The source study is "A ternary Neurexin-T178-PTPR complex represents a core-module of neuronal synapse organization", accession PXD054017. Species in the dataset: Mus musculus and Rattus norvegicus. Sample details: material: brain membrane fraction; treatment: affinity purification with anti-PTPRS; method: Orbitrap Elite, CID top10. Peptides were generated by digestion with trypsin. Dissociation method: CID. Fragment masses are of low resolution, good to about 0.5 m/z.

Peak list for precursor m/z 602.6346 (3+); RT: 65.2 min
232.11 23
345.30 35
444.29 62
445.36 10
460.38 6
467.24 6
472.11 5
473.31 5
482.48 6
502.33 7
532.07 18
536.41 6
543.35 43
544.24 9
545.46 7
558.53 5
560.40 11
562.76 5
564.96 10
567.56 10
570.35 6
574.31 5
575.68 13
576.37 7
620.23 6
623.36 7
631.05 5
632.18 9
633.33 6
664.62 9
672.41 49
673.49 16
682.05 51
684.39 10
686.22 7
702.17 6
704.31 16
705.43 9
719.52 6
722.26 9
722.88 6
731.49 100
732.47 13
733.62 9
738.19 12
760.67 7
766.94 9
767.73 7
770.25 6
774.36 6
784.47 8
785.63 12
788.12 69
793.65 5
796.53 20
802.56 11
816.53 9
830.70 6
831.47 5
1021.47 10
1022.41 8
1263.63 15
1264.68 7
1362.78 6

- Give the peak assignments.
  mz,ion
232.11,y2
345.30,y3
444.29,y4
543.35,y5
672.41,y6
785.63,y7
738.19,y14(2+)
802.56,y15(2+)
532.07,b5
704.31,b7
1021.47,b10
1263.63,b12
632.18,b12(2+)
682.05,b13(2+)
731.49,b14(2+)
788.12,b15(2+)
816.53,b16(2+)
686.22,b7-18
502.33,b10-18(2+)
623.36,b12-18(2+)
722.26,b14-18(2+)
445.36,y4 M+1
544.24,y5 M+1
673.49,y6 M+1
705.43,b7 M+1
1022.41,b10 M+1
1264.68,b12 M+1

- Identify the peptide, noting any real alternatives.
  {"AMEAEATSTELEVVLGR": 0.99}